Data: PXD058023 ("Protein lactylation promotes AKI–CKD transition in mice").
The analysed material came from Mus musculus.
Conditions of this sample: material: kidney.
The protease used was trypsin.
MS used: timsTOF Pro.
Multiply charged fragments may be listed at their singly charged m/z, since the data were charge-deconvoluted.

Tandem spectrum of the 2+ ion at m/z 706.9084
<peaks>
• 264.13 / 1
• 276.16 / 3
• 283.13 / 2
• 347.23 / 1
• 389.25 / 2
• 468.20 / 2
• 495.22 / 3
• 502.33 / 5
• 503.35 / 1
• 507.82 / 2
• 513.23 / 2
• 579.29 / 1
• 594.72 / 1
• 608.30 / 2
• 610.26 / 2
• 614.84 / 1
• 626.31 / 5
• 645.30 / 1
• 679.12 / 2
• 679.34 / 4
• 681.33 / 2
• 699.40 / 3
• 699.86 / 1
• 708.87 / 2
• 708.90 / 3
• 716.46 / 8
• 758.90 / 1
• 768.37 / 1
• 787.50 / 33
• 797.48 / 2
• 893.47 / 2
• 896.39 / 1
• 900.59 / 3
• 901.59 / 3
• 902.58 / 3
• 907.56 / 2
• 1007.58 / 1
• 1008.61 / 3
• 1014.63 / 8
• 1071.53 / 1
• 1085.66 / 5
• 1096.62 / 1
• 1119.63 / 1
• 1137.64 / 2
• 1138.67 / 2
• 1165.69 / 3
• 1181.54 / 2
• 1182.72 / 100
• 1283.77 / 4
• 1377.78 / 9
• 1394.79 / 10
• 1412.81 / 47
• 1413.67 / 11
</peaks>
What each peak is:
y_2: 276.16
y_3: 389.25
b_5-H2O: 495.22
y_4: 502.33
y_8^2: 507.82
b_5: 513.23
b_6-H2O: 608.30
b_6: 626.31
b_7-H2O: 679.34
y_5: 716.46
y_6: 787.50
b_8-H2O: 893.47
y_7: 900.59
y_8: 1014.63
y_9: 1085.66
b_10-H2O: 1119.63
b_10: 1137.64
y_10-NH3: 1165.69
y_10: 1182.72
y_11: 1283.77
precursor: 1412.81
Sequence: ETPANLAK(hib)LLTR (possible) / ETPANLAK(hib)ILTR (possible)